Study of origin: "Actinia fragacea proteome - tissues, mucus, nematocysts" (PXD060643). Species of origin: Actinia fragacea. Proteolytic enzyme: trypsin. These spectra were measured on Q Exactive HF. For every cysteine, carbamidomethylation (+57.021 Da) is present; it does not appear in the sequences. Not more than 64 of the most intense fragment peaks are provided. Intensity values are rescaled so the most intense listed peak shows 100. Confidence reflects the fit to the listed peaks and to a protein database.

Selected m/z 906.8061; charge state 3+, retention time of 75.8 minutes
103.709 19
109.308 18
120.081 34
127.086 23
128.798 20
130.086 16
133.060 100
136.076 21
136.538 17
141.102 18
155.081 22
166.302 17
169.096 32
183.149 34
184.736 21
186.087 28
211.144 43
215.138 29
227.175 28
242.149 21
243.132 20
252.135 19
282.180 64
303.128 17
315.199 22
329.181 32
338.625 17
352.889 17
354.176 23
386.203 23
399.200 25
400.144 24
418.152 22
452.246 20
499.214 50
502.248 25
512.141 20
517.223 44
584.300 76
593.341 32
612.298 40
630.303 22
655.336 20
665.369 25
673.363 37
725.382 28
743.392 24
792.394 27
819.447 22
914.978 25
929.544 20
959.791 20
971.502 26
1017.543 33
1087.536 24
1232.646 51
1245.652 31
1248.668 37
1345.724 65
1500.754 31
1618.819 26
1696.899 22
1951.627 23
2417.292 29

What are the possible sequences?
SAGSDVLLFPLSEGPPFVIHAPTGPVN
P(correct): 99%

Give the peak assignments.
133.060,y1
329.181,y3
386.203,y4
584.300,y6
655.336,y7
792.394,y8
1248.668,y12
1345.724,y13
673.363,y13++
1618.819,y16
914.978,y18++
303.128,b4
418.152,b5
517.223,b6
630.303,b7
743.392,b8
400.144,b5-H2O
499.214,b6-H2O
612.298,b7-H2O
725.382,b8-H2O
127.086,int. GP-CO
141.102,int. AP-CO
155.081,int. GP
169.096,int. AP
183.149,int. PL-CO
211.144,int. PL
227.175,int. LL
252.135,int. GPP
399.200,int. GPPF
452.246,int. PTGPV
665.369,int. PFVIHA
120.081,imm(F)

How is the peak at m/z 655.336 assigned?
That peak, m/z 655.336, is y7: the last 7 residues (APTGPVN), charge 1+.

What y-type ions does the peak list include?
y1, y3, y4, y6, y7, y8, y12, y13, y16 and y18.